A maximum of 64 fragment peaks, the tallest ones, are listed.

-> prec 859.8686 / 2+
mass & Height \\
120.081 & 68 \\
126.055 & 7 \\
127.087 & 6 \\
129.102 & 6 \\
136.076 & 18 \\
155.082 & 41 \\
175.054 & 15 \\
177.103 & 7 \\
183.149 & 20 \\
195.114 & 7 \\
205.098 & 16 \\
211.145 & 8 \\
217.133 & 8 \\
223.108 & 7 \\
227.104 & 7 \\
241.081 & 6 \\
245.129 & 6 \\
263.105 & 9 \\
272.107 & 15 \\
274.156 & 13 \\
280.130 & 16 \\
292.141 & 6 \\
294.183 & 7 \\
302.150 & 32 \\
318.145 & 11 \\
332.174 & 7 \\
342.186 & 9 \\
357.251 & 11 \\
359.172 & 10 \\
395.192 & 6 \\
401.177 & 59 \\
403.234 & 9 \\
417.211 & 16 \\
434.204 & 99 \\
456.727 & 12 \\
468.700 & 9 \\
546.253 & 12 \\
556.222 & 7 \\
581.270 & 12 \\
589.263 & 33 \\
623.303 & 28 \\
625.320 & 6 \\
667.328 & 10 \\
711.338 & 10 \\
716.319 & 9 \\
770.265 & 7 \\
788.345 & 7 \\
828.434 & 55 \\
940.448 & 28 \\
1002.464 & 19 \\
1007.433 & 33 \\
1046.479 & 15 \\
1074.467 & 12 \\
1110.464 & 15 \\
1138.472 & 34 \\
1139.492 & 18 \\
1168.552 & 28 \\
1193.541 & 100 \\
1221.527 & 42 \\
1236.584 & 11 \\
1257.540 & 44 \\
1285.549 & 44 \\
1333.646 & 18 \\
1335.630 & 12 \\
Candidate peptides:
1. REDPM(ox)AYGAMFPGFGG, 0.98
Modifications: oxidation on M5
Molecular formula: C76H107N19O23S2
Intensity explained: 42%
Backbone bonds with an ion: 8 of 15
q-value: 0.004
Stretches of unproven order: R1-D3, A6-G8, P12-G13, F14-G16
Peaks accounted for: Imm-F = 120.08, Imm-Y = 136.08, y3 = 280.13, internal FPG = 302.15, internal PGFG = 359.17, b3 = 401.18, y5 = 434.20, b8^2 = 468.70, y6 = 581.27, b9 = 1007.43, y11 = 1074.47, b10 = 1138.47, y12 = 1221.53, a11 = 1257.54, b11 = 1285.55

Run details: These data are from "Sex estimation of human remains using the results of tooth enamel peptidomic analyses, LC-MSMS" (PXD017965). Sample origin: Homo sapiens. Recorded for this sample: material: tooth enamel (archaeological remains). No protease step here; the peptides were measured undigested. Spectra were acquired on Q Exactive.